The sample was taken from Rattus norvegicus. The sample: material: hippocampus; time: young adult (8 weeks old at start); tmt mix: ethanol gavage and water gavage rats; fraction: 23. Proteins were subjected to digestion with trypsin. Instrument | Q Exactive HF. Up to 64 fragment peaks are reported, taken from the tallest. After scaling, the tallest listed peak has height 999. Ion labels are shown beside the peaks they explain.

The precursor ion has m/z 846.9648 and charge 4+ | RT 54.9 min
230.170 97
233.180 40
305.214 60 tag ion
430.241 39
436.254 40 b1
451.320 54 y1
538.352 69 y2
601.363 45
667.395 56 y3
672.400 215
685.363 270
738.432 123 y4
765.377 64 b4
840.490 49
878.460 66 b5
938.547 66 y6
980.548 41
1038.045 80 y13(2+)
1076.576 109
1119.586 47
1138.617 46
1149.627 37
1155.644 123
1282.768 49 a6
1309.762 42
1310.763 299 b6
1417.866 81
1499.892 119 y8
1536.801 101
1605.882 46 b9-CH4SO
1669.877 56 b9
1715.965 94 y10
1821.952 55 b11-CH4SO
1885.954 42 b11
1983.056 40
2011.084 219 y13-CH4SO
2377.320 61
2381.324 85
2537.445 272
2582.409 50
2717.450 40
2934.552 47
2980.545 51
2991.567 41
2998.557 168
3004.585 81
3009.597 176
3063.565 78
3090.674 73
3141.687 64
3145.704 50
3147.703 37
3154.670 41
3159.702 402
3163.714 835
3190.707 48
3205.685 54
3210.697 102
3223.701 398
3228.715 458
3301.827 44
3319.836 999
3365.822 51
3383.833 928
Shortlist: {"(+304.21)-MAEELK(+304.21)PM(+15.99)DTDK(+304.21)ESIAESK(+304.21)": "fairly confident, 90%"}
Calculated mass: 3383.8310 Da
Precursor mass error: -0.3 ppm
Share of listed intensity explained: 19%
Cleavages seen: 11 of 18
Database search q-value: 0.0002
Residues the ladder does not order: A2-E4, P7-D9, T10-D11, K12-E13, S14-I15
Another precursor seems to contribute: (+304.21)-GPAAAPASASASALSAGSSSSC(+57.02)SSSSSLPASPASR (4+), giving y4 430.241, b4 601.363, b5 672.400, y7 685.363, b7 840.490